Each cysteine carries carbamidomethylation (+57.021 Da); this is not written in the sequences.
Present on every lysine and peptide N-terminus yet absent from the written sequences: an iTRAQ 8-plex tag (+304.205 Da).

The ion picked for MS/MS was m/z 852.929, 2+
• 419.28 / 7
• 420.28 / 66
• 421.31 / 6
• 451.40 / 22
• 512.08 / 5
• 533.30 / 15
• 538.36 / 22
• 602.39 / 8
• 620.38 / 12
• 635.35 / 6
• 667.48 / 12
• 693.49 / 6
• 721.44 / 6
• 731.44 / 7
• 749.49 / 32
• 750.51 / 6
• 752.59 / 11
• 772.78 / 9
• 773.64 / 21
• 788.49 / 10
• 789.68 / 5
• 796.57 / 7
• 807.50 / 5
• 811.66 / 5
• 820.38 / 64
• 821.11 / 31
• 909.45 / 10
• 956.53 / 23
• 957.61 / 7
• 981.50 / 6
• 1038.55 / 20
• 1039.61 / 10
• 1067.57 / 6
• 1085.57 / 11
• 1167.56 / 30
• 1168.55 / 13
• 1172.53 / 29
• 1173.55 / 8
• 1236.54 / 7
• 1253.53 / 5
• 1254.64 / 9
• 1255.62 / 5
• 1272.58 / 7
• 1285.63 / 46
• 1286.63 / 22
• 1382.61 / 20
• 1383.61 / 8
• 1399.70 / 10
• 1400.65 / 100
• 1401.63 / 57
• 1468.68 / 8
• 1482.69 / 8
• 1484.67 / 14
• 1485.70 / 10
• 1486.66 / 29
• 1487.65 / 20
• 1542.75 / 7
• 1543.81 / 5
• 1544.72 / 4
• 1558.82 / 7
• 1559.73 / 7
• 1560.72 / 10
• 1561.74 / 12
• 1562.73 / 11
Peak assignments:
ion	m/z
b1	420.28
b1 13C	421.31
y1	451.40
b2	533.30
y2	538.36
b3-H2O	602.39
b3	620.38
y3	667.48
a4	721.44
b4-H2O	731.44
b4	749.49
b4 13C	750.51
y4	796.57
b5	909.45
y5	956.53
y5 13C	957.61
b6	1038.55
b6 13C	1039.61
y6-H2O	1067.57
y6	1085.57
b7	1167.56
b7 13C	1168.55
y7	1172.53
y7 13C	1173.55
b8-H2O	1236.54
b8	1254.64
b8 13C	1255.62
y8	1285.63
y8 13C	1286.63
Assignment: DLSECEESK
Est. probability: 0.99
Other possibilities: none
Bond coverage: 8 of 8
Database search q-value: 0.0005
Residues the ladder does not order: none

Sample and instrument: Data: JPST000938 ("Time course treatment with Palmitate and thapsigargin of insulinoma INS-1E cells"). Material from Rattus rattus was analysed. Sample details: material: INS-1E insulinoma cells; strain: INS-1E. Proteolysis: trypsin. Data were collected with CID fragmentation on LTQ Orbitrap Velos. Fragment tolerance: 0.5 m/z.